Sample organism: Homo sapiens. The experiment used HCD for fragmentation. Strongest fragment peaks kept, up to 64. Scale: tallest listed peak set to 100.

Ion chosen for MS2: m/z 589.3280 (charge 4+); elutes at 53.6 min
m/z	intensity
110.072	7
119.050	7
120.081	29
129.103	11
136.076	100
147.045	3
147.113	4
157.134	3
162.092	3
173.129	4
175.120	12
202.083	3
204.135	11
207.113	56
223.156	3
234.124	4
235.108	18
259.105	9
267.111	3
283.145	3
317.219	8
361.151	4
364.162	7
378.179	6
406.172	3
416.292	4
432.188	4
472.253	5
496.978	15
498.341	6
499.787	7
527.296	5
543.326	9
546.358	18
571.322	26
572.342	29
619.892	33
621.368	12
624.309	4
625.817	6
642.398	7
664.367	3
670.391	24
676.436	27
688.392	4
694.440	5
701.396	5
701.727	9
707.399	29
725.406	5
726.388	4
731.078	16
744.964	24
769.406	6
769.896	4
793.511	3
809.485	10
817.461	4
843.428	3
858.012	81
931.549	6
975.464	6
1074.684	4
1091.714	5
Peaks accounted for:
110.072: imm. H
120.081: imm. F
136.076: imm. Y
175.120: y1
202.083: internal SN
207.113: a2
235.108: b2
259.105: internal GSN
267.111: internal EH
361.151: b4-H2O
364.162: internal PEH
406.172: internal GSNF
496.978: y13³⁺
498.341: y4
546.358: y10²⁺
572.342: y15³⁺
619.892: y11²⁺
621.368: y16³⁺
676.436: y12²⁺
688.392: y18³⁺
694.440: y6-NH3
707.399: y19³⁺
731.078: y20³⁺
744.964: y13²⁺
793.511: y7-NH3
809.485: y14²⁺
858.012: y15²⁺
931.549: y16²⁺
1074.684: y10-NH3
1091.714: y10
Leading candidate: YAGSNFPEHIFPALVGRPIIR
Confidence in the match: confident
Matched intensity: 72% | Bond coverage: 12 of 20 | Source protein: Actin-related protein 2 (ACTR2, P61160) | Residues: 22-42 | Protein's organism: Homo sapiens